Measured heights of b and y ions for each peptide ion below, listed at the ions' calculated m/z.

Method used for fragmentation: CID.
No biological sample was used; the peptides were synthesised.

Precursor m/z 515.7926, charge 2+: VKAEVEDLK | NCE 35
> (228.171, 3) "b2"
> (260.197, 61) "y2"
> (299.208, 2) "b3"
> (375.224, 5) "y3"
> (428.250, 2) "b4"
> (466.258, 2) "y8^2"
> (504.266, 3) "y4"
> (527.319, 2) "b5"
> (603.335, 6) "y5"
> (656.361, 4) "b6"
> (732.377, 4) "y6"
> (771.388, 100) "b7"
> (803.415, 43) "y7"
> (884.472, 9) "b8"

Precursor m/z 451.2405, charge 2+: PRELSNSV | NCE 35
> (205.118, 36) "y2"
> (254.161, 13) "b2"
> (292.164, 5) "b5^2"
> (319.161, 5) "y3"
> (349.185, 25) "b6^2"
> (383.204, 71) "b3"
> (392.701, 100) "b7^2"
> (406.193, 11) "y4"
> (496.288, 49) "b4"
> (519.277, 2) "y5"
> (583.320, 31) "b5"
> (648.320, 5) "y6"
> (697.363, 71) "b6"
> (784.395, 38) "b7"

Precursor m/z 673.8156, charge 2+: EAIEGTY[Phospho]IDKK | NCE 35
> (201.087, 4) "b2"
> (275.208, 45) "y2"
> (314.171, 6) "b3"
> (373.678, 1) "y5^2"
> (390.235, 8) "y3"
> (443.214, 9) "b4"
> (452.712, 10) "y7^2"
> (500.235, 3) "b5"
> (503.319, 11) "y4"
> (517.234, 30) "y8^2"
> (573.776, 72) "y9^2"
> (601.283, 4) "b6"
> (609.294, 18) "y10^2"
> (746.348, 22) "y5"
> (844.312, 4) "b7"
> (847.396, 19) "y6"
> (904.418, 100) "y7"
> (957.396, 4) "b8"
> (1033.460, 40) "y8"
> (1072.423, 32) "b9"
> (1146.544, 6) "y9"
> (1200.518, 10) "b10"
> (1217.581, 1) "y10"

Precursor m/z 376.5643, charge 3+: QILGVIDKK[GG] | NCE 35
> (195.129, 3) "y2^2"
> (242.150, 6) "b2"
> (252.642, 4) "y3^2"
> (261.156, 15) "y1"
> (309.184, 100) "y4^2"
> (355.234, 20) "b3"
> (358.719, 14) "y5^2"
> (387.229, 30) "y6^2"
> (389.251, 6) "y2"
> (412.255, 3) "b4"
> (434.269, 3) "b8^2"
> (443.771, 39) "y7^2"
> (500.313, 1) "y8^2"
> (504.278, 44) "y3"
> (511.324, 13) "b5"
> (617.362, 27) "y4"
> (773.452, 1) "y6"

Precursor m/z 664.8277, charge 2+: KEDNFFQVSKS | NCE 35
> (234.145, 8) "y2"
> (258.145, 3) "b2"
> (321.177, 18) "y3"
> (373.172, 16) "b3"
> (391.179, 3) "b6^2"
> (420.245, 15) "y4"
> (421.724, 2) "y7^2"
> (455.209, 3) "b7^2"
> (478.745, 3) "y8^2"
> (487.215, 5) "b4"
> (504.743, 2) "b8^2"
> (536.259, 3) "y9^2"
> (548.304, 15) "y5"
> (600.780, 10) "y10^2"
> (612.306, 100) "b10^2"
> (634.283, 19) "b5"
> (695.372, 16) "y6"
> (781.352, 23) "b6"
> (842.441, 11) "y7"
> (909.410, 37) "b7"
> (956.484, 32) "y8"
> (1008.479, 92) "b8"
> (1071.510, 23) "y9"
> (1095.510, 76) "b9"
> (1200.553, 32) "y10"
> (1223.605, 2) "b10"

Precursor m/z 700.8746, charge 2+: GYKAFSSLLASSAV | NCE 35
> (276.155, 14) "y3"
> (349.187, 5) "b3"
> (363.187, 25) "y4"
> (371.182, 3) "b7^2"
> (420.224, 13) "b4"
> (427.724, 3) "b8^2"
> (434.225, 35) "y5"
> (484.266, 7) "b9^2"
> (519.785, 11) "b10^2"
> (547.309, 37) "y6"
> (563.301, 21) "b11^2"
> (567.293, 58) "b5"
> (590.832, 14) "y12^2"
> (606.817, 14) "b12^2"
> (642.335, 42) "b13^2"
> (654.325, 30) "b6"
> (660.393, 27) "y7"
> (672.364, 41) "y13^2"
> (741.357, 18) "b7"
> (747.425, 30) "y8"
> (834.457, 38) "y9"
> (854.441, 51) "b8"
> (967.525, 100) "b9"
> (981.525, 11) "y10"
> (1038.562, 95) "b10"
> (1052.562, 14) "y11"
> (1125.594, 65) "b11"
> (1180.657, 5) "y12"
> (1212.626, 18) "b12"
> (1283.663, 3) "b13"

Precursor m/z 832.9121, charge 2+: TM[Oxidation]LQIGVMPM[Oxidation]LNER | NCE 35
> (249.090, 3) "b2"
> (304.162, 2) "y2"
> (362.174, 5) "b3"
> (418.204, 3) "y3"
> (490.233, 13) "b4"
> (531.289, 3) "y4"
> (588.299, 3) "y10^2"
> (603.317, 30) "b5"
> (652.328, 2) "y11^2"
> (660.339, 6) "b6"
> (678.324, 4) "y5"
> (708.871, 6) "y12^2"
> (759.407, 35) "b7"
> (775.377, 100) "y6"
> (782.388, 3) "y13^2"
> (890.447, 45) "b8"
> (906.417, 68) "y7"
> (987.500, 2) "b9"
> (1005.486, 13) "y8"
> (1062.507, 83) "y9"
> (1134.536, 3) "b10"
> (1175.591, 27) "y10"
> (1247.620, 5) "b11"
> (1303.650, 7) "y11"
> (1361.663, 2) "b12"
> (1416.734, 6) "y12"
> (1490.705, 3) "b13"

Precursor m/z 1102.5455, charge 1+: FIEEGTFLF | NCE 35
> (390.202, 3) "b3"
> (519.245, 5) "b4"
> (576.266, 2) "b5"
> (584.308, 2) "y5"
> (677.314, 21) "b6"
> (713.350, 16) "y6"
> (824.383, 48) "b7"
> (842.393, 10) "y7"
> (937.467, 100) "b8"
> (955.477, 3) "y8"